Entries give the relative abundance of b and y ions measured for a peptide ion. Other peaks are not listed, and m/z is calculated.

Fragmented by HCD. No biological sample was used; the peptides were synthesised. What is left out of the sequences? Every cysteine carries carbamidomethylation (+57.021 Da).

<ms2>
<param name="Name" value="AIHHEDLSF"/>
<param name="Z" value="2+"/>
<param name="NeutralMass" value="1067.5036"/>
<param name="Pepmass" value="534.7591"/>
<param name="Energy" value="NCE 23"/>
<mz>166.086 185.128 253.118 322.187 352.162 366.202 408.704 442.698 452.220 459.246 499.241 588.289 703.316 747.331 816.400 884.390 903.432</mz>
<height>50 3 62 3 7 3 27 6 100 3 1 4 13 2 46 7 25</height>
<assignment>"y1" "b2" "y2" "b3" "b6^2" "y3" "b7^2" "y7^2" "b8^2" "b4" "y8^2" "b5" "b6" "y6" "b7" "y7" "b8"</assignment>
</ms2>

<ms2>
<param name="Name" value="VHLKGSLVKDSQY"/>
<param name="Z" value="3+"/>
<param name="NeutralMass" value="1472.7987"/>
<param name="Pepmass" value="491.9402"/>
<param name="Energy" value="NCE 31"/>
<mz>182.081 237.135 310.140 311.687 350.219 368.229 397.172 417.763 478.314 481.811 535.335 539.324 562.801 582.840 619.343 622.367 640.294 687.872 735.451 739.362 834.520 996.500 1124.595</mz>
<height>100 80 2 3 26 10 3 8 4 4 5 13 3 13 6 6 13 7 12 10 14 4 1</height>
<assignment>"y1" "b2" "y2" "b6^2" "b3" "b7^2" "y3" "b8^2" "b4" "b9^2" "b5" "b10^2" "y10^2" "b11^2" "y11^2" "b6" "y5" "y12^2" "b7" "y6" "b8" "y9" "y10"</assignment>
</ms2>

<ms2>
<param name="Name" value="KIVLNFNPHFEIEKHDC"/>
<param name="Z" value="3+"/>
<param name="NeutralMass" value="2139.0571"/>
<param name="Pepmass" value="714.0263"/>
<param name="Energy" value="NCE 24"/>
<mz>179.048 431.134 532.306 656.293 843.870 900.412 949.946 1006.488</mz>
<height>40 20 20 20 20 40 100 40</height>
<assignment>"y1" "y3" "b9^2" "y10^2" "y13^2" "y14^2" "y15^2" "y16^2"</assignment>
</ms2>

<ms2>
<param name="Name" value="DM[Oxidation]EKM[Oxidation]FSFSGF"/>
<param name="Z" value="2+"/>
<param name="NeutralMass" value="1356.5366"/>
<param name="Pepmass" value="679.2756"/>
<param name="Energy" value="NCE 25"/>
<mz>166.086 223.108 263.070 310.140 392.112 407.659 451.175 457.208 520.207 524.709 544.240 568.225 596.736 621.762 667.243 691.309 814.311 838.344 901.343 966.439 1048.411 1095.482 1135.443 1192.465</mz>
<height>92 100 23 84 13 3 18 23 7 16 11 40 21 1 10 4 27 5 38 12 47 15 23 11</height>
<assignment>"y1" "y2" "b2" "y3" "b3" "b6^2" "b7^2" "y4" "b4" "b8^2" "y5" "b9^2" "b10^2" "y10^2" "b5" "y6" "b6" "y7" "b7" "y8" "b8" "y9" "b9" "b10"</assignment>
</ms2>

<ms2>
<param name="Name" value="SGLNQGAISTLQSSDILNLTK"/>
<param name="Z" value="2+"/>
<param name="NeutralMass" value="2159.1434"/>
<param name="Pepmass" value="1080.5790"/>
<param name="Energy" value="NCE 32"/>
<mz>145.061 147.113 248.160 258.145 361.245 372.188 475.287 500.246 557.268 588.372 628.305 701.456 741.389 816.483 903.515 990.547 1118.605 1231.689 1332.737 1419.769 1459.702 1532.853 1603.890 1660.912</mz>
<height>2 23 30 26 17 26 44 22 7 45 29 25 18 12 22 47 29 32 29 100 5 40 13 26</height>
<assignment>"b2" "y1" "y2" "b3" "y3" "b4" "y4" "b5" "b6" "y5" "b7" "y6" "b8" "y7" "y8" "y9" "y10" "y11" "y12" "y13" "b15" "y14" "y15" "y16"</assignment>
</ms2>

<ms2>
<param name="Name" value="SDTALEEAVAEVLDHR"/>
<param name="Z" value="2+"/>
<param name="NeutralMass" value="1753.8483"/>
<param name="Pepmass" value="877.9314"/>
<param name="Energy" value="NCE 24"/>
<mz>312.178 375.151 427.205 488.235 540.289 617.278 639.357 690.859 746.320 768.400 776.902 817.357 839.437 916.426 938.505 987.463 1009.543 1138.585 1267.628</mz>
<height>43 29 29 29 29 29 29 14 29 43 43 43 100 29 57 14 43 43 43</height>
<assignment>"y2" "b4" "y3" "b5" "y4" "b6" "y5" "y12^2" "b7" "y6" "y14^2" "b8" "y7" "b9" "y8" "b10" "y9" "y10" "y11"</assignment>
</ms2>

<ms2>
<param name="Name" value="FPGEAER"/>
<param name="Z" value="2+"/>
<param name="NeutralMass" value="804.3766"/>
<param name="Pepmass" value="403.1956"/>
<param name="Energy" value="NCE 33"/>
<mz>175.119 245.128 304.162 329.661 375.199 504.241 561.263 658.315</mz>
<height>23 3 2 56 15 12 100 35</height>
<assignment>"y1" "b2" "y2" "y6^2" "y3" "y4" "y5" "y6"</assignment>
</ms2>

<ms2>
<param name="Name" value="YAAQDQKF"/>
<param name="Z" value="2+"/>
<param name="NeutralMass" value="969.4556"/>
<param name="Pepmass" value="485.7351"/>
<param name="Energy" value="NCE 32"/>
<mz>166.086 235.108 294.181 306.145 403.196 422.240 537.267 665.325 736.362 807.400</mz>
<height>37 100 42 11 9 24 32 27 81 56</height>
<assignment>"y1" "b2" "y2" "b3" "b7^2" "y3" "y4" "y5" "y6" "y7"</assignment>
</ms2>

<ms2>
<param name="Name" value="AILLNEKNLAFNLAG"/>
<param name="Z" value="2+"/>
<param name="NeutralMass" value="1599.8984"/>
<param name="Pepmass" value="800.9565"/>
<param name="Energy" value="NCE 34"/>
<mz>147.076 185.128 260.160 298.213 374.203 411.297 448.764 505.306 521.272 525.340 540.824 614.358 654.382 727.922 782.477 896.520 947.531 1009.604 1080.641 1190.616 1227.710 1303.700 1341.753</mz>
<height>8 100 7 79 3 11 5 6 2 5 7 3 11 8 4 28 3 16 30 2 8 2 8</height>
<assignment>"y2" "b2" "y3" "b3" "y4" "b4" "b8^2" "b9^2" "y5" "b5" "b10^2" "b11^2" "b6" "b13^2" "b7" "b8" "y9" "b9" "b10" "y11" "b11" "y12" "b12"</assignment>
</ms2>

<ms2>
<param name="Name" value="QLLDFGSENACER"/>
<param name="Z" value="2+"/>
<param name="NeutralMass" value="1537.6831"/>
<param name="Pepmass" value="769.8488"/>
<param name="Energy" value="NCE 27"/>
<mz>175.119 242.150 304.162 355.234 464.192 470.261 535.229 592.735 617.329 649.272 674.351 705.820 778.315 865.347 922.368 1069.437 1184.464 1297.548 1410.632</mz>
<height>7 40 5 23 12 10 22 4 5 26 1 1 17 27 100 53 63 55 3</height>
<assignment>"y1" "b2" "y2" "b3" "y3" "b4" "y4" "y10^2" "b5" "y5" "b6" "y12^2" "y6" "y7" "y8" "y9" "y10" "y11" "y12"</assignment>
</ms2>

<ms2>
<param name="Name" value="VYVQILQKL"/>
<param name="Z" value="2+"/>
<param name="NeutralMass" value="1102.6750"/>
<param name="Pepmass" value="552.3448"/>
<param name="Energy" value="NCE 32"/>
<mz>132.102 260.197 263.139 362.207 388.255 490.266 501.340 603.350 614.424 742.482 841.551 844.493 1004.614</mz>
<height>10 42 100 12 19 7 25 8 32 34 71 3 21</height>
<assignment>"y1" "y2" "b2" "b3" "y3" "b4" "y4" "b5" "y5" "y6" "y7" "b7" "y8"</assignment>
</ms2>

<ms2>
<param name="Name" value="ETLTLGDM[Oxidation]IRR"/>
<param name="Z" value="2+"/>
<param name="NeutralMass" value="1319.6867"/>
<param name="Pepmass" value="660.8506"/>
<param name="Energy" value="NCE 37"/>
<mz>175.119 231.098 331.220 344.182 382.198 438.740 444.304 445.229 489.263 545.805 558.313 591.340 596.329 615.335 730.362 763.388 876.472 977.520 1146.582</mz>
<height>100 55 5 15 5 4 8 20 6 6 3 10 8 7 5 6 5 6 3</height>
<assignment>"y1" "b2" "y2" "b3" "y6^2" "y7^2" "y3" "b4" "y8^2" "y9^2" "b5" "y4" "y10^2" "b6" "b7" "y6" "y7" "y8" "b10"</assignment>
</ms2>

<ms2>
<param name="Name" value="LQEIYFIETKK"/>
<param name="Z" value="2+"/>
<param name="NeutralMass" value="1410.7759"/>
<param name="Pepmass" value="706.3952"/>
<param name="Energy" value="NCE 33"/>
<mz>147.113 242.150 275.208 371.193 376.255 484.277 505.298 618.382 649.853 765.451 794.408 928.514 1041.598 1170.641</mz>
<height>29 100 6 71 20 8 22 16 9 36 6 77 34 93</height>
<assignment>"y1" "b2" "y2" "b3" "y3" "b4" "y4" "y5" "y10^2" "y6" "b6" "y7" "y8" "y9"</assignment>
</ms2>